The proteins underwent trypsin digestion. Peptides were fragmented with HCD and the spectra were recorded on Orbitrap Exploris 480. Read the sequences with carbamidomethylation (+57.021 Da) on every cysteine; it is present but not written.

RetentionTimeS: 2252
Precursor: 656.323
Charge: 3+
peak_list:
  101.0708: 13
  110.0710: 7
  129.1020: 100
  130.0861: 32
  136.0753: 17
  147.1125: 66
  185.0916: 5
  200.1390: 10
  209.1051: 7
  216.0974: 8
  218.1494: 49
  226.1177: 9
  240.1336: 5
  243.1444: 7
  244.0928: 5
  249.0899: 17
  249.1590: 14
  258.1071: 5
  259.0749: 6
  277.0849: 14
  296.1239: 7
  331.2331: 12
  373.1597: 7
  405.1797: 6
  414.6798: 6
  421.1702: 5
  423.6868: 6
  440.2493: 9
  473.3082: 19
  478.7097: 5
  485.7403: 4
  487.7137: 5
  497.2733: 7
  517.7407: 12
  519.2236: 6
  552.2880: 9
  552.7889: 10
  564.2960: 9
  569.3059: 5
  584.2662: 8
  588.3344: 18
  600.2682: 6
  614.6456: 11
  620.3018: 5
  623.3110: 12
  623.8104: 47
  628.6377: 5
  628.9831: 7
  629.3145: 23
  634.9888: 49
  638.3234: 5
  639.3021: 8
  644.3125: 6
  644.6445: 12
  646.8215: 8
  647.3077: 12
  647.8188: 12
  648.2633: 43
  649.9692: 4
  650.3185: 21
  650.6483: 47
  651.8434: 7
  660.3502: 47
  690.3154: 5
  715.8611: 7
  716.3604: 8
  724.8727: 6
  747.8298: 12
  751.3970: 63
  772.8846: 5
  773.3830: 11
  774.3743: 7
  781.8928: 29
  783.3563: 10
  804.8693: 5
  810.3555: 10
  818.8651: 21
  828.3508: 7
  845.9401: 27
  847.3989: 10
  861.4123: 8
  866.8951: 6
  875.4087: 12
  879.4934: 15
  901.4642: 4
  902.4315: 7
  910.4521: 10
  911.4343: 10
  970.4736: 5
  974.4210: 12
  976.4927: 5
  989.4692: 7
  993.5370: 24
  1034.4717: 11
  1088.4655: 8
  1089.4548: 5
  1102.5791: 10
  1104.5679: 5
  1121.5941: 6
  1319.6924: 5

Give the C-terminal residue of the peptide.
Residue: lysine (K).

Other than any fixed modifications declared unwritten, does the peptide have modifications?
Yes; oxidation on M1.

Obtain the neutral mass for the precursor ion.
That works out to 1965.947 Da: (m/z − 1.00728) × 3.

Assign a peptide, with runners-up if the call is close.
M[Oxidation]EKNEPTQNKYDAALAK
How sure: confident

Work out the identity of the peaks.
Q immonium at 101.0708 | y(1)-H2O at 129.1020 | y(1)-NH3 at 130.0861 | Y immonium at 136.0753 | y(1) at 147.1125 | y(2)-H2O at 200.1390 | int(NE-CO) at 216.0974 | y(2) at 218.1494 | int(KN) at 243.1444 | int(NE) at 244.0928 | a(2) at 249.0899 | int(DAA) at 258.1071 | b(2)-H2O at 259.0749 | b(2) at 277.0849 | y(3) at 331.2331 | b(6)++ at 373.1597 | b(3) at 405.1797 | b(7)-H2O++ at 414.6798 | int(YDAA) at 421.1702 | b(7)++ at 423.6868 | y(8)++ at 440.2493 | y(5) at 473.3082 | b(8)-H2O++ at 478.7097 | b(8)++ at 487.7137 | y(9)++ at 497.2733 | b(4) at 519.2236 | y(10)-NH3++ at 552.7889 | y(15)+++ at 564.2960 | int(PTQNK) at 569.3059 | b(5)-CH4SO at 584.2662 | y(6) at 588.3344 | b(10)-NH3++ at 600.2682 | prec-CH4SO+++ at 634.9888 | b(5) at 648.2633 | prec-H2O+++ at 650.3185 | prec-NH3+++ at 650.6483 | y(12)-NH3++ at 651.8434 | y(12)++ at 660.3502 | b(11)++ at 690.3154 | y(13)-H2O++ at 715.8611 | y(13)-NH3++ at 716.3604 | y(13)++ at 724.8727 | b(12)++ at 747.8298 | y(7) at 751.3970 | y(14)-H2O++ at 772.8846 | y(14)-NH3++ at 773.3830 | y(14)++ at 781.8928 | b(14)-NH3++ at 810.3555 | b(14)++ at 818.8651 | b(7)-H2O at 828.3508 | y(15)++ at 845.9401 | b(15)-NH3++ at 866.8951 | b(15)++ at 875.4087 | y(8) at 879.4934 | y(16)-H2O++ at 901.4642 | b(8) at 974.4210 | y(9) at 993.5370 | b(9) at 1088.4655 | y(10)-NH3 at 1104.5679 | y(10) at 1121.5941 | y(12) at 1319.6924